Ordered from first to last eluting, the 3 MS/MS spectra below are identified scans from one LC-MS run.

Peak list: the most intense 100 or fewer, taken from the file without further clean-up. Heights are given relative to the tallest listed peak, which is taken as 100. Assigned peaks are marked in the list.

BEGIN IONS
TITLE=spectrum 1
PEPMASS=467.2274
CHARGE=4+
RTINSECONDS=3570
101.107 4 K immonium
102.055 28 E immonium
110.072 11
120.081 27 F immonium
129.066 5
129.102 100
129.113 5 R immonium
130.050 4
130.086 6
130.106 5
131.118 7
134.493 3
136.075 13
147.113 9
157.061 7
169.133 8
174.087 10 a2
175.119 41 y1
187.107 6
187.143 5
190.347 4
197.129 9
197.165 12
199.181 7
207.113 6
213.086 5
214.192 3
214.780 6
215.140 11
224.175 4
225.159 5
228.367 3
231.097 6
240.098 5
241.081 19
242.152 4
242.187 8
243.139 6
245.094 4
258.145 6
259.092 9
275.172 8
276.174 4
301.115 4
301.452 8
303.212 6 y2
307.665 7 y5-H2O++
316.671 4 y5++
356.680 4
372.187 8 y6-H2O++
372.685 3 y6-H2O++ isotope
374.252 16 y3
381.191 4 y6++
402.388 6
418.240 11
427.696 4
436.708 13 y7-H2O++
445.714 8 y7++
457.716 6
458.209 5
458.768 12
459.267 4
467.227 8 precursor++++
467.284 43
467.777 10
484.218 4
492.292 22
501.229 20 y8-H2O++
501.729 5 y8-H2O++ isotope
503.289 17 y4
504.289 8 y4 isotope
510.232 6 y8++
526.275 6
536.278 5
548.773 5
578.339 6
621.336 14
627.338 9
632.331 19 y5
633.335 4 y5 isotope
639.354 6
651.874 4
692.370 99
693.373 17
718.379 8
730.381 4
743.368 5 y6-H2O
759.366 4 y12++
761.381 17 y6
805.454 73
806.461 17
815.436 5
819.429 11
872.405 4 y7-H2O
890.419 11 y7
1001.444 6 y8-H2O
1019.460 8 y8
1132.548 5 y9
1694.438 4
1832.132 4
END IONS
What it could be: {"NSFKEQLEEEEEAKR": "almost certain, 99%"}
Formula: C78H124N22O31; Monoisotopic mass: 1864.8803 Da; Matched intensity: 30%

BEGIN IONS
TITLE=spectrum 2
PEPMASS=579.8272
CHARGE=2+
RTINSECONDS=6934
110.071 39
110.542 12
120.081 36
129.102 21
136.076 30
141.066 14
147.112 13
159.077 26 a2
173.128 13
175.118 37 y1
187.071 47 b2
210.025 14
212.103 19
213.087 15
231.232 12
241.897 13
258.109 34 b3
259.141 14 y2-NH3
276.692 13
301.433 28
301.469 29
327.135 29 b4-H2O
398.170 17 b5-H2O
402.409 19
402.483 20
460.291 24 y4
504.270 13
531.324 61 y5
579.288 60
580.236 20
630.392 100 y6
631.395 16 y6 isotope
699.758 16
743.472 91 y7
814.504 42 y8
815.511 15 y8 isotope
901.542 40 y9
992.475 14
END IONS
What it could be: {"ADASALVAALTR": "almost certain, 99%"}
Formula: C49H87N15O17; Monoisotopic mass: 1157.6404 Da; Matched intensity: 55%

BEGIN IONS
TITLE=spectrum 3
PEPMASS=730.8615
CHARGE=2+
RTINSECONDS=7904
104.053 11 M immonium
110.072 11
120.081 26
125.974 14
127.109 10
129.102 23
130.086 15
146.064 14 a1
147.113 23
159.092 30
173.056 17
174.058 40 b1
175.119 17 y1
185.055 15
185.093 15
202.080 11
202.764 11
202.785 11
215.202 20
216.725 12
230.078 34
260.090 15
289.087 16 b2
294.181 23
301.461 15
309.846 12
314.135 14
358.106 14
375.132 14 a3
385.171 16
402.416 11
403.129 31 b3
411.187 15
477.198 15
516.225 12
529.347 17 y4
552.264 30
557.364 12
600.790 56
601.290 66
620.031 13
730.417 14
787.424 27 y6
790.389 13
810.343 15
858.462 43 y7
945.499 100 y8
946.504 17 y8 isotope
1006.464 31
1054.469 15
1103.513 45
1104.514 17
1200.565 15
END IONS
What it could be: {"[+42.0106]-MDNLSAEELQLR": "highly likely, 90%"}
Formula: C60H101N17O23S; Monoisotopic mass: 1459.6977 Da; Matched intensity: 30%

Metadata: Sample: Sus scrofa domesticus. For digestion, trypsin was used. The instrument was Q Exactive HF, and the fragmentation method was HCD.